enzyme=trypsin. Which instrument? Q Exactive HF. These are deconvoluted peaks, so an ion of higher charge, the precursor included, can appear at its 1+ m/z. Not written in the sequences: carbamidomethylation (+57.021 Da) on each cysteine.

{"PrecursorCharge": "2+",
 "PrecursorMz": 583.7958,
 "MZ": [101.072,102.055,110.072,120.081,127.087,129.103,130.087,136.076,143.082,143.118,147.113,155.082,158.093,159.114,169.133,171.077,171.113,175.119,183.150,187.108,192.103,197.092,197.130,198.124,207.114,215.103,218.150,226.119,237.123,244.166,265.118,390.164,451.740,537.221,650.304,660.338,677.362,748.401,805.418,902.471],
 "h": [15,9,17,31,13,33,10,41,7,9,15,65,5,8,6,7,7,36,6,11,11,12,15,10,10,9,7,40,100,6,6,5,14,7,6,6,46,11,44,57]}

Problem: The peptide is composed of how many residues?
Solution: Its length is 10 residues.

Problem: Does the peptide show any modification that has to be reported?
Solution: No, there is none to report.

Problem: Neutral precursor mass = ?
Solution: It is 1165.577 Da, since (m/z − 1.00728) × 2 gives that value.

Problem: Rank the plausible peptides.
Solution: {"TYPGAPEYLR": "confident, 99%"}

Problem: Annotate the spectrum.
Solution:
ion	m/z
imm(E)	102.055
internal PG-CO	127.087
imm(Y)	136.076
internal PG	155.082
y1-NH3	158.093
y1	175.119
internal PGA	226.119
a2	237.123
b2	265.118
internal PEY	390.164
y8^2+	451.740
y5-NH3	660.338
y5	677.362
y6	748.401
y7	805.418
y8	902.471

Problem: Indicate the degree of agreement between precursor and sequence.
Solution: The calculated m/z comes out at 583.7957, for an error of +0.2 ppm.

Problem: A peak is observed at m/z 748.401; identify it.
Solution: m/z 748.401: y6, the last 6 residues (APEYLR), charge 1+.